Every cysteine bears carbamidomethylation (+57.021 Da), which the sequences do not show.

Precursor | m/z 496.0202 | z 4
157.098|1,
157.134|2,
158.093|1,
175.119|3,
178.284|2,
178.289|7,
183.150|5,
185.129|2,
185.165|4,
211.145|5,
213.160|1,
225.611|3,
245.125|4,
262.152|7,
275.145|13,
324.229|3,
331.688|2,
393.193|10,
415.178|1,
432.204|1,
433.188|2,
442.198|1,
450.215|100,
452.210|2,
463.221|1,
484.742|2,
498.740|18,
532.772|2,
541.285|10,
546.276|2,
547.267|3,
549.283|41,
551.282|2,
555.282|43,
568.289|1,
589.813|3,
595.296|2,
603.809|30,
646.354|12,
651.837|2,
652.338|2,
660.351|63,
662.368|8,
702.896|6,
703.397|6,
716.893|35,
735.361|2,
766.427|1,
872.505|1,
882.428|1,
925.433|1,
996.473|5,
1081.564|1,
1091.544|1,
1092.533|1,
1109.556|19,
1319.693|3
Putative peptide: LAEFHHFNLPLLVGMSR, secure
Bonds covered: 12 of 16 | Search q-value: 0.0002 | Stretches of unproven order: L1-A2, E3-H6
Annotation: 157.098 (int VG) | 157.134 (a2) | 158.093 (y1-NH3) | 175.119 (y1) | 183.150 (int LP-CO) | 185.129 (b2) | 185.165 (int LV-CO) | 211.145 (int LP) | 213.160 (int LV) | 225.611 (y4^2) | 245.125 (y2-NH3) | 262.152 (y2) | 275.145 (y5^2) | 324.229 (int LPL) | 331.688 (y6^2) | 393.193 (y3) | 432.204 (y4-H2O) | 433.188 (y4-NH3) | 450.215 (y4) | 498.740 (b8^2) | 546.276 (b9-H2O^2) | 549.283 (y5) | 555.282 (b9^2) | 595.296 (b10-NH3^2) | 603.809 (b10^2) | 651.837 (b11-NH3^2) | 652.338 (b11-NH3^2 M+1) | 660.351 (b11^2) | 662.368 (y6) | 716.893 (b12^2) | 735.361 (b6) | 766.427 (b13^2) | 872.505 (y8) | 882.428 (b7) | 996.473 (b8) | 1081.564 (a9) | 1091.544 (b9-H2O) | 1092.533 (b9-NH3) | 1109.556 (b9) | 1319.693 (b11)

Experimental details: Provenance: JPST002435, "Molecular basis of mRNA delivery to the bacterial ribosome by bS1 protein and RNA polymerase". Organism(s): Escherichia coli. The sample: fraction: peptide SEC fraction 8. The digestion used trypsin. The measurements used Orbitrap Fusion Lumos as the mass spectrometer and HCD for fragmentation.